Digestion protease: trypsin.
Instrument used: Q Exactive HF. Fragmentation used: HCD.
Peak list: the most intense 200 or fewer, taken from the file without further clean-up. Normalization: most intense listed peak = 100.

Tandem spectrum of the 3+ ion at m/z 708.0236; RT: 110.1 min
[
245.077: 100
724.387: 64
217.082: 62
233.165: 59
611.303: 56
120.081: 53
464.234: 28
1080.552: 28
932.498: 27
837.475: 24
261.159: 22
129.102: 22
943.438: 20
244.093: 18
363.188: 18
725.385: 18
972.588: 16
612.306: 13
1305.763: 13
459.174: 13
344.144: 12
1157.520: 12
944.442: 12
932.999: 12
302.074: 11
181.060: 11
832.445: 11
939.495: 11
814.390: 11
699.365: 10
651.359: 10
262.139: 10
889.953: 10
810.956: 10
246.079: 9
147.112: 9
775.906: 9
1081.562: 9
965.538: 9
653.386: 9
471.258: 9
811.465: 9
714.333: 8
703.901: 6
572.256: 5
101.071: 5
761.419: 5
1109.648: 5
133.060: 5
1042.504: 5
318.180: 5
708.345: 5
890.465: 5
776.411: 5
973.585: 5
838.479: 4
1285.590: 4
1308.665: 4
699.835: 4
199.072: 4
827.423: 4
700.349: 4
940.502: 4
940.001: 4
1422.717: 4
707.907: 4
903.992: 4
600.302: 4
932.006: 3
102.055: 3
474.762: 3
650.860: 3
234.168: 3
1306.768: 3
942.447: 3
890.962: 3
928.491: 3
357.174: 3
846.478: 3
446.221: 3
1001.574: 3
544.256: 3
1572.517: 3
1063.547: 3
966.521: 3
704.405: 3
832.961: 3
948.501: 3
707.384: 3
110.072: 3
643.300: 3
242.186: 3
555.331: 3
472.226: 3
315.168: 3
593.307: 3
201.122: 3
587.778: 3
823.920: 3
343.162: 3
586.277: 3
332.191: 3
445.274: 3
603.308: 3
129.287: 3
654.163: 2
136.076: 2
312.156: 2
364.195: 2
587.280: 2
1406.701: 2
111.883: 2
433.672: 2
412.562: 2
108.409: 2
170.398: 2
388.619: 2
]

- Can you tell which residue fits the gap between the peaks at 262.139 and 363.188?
  The difference is 101.049, which corresponds to threonine (T), residue mass 101.048.

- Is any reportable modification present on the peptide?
  Modifications to report: none.

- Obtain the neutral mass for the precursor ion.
  2121.049 Da, which is the difference m/z − 1.00728 multiplied by 3.

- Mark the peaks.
    147.112 y1
  262.139 y2
  363.188 y3
  464.234 y4
  611.303 y5
  724.387 y6
  837.475 y7
  965.538 y8
  1080.552 y9
  1308.665 y11
  1422.717 y12
  775.906 y13(2+)
  832.445 y14(2+)
  889.953 y15(2+)
  939.495 y16(2+)
  245.077 b2
  344.144 b3
  459.174 b4
  572.256 b5
  700.349 b6
  814.390 b7
  943.438 b8
  472.226 b8(2+)
  1042.504 b9
  1157.520 b10
  1285.590 b11
  643.300 b11(2+)
  699.835 b12(2+)
  129.102 y1-18
  446.221 y4-18
  948.501 y8-17
  474.762 y8-17(2+)
  217.082 a2
  233.165 int(LF-28)
  242.186 int(LK)
  244.093 int(NE)
  261.159 int(LF)
  343.162 int(NEV)
  357.174 int(DQL)
  471.258 int(DLKN)
  101.071 imm. Q
  102.055 imm. E
  120.081 imm. F
  234.168 int(LF-28)+i
  246.079 b2+i
  364.195 y3+i
  612.306 y5+i
  725.385 y6+i
  776.411 y13(2+)+i
  838.479 y7+i
  940.001 y16(2+)+i
  940.502 y16(2+)+2i
  944.442 b8+i
  1081.562 y9+i

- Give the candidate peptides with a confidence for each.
  DEVDLKNEVDQLLFTTDK
Probability: 99%
Competing matches: none found

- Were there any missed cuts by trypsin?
  The chain stayed uncut after K6, which makes 1.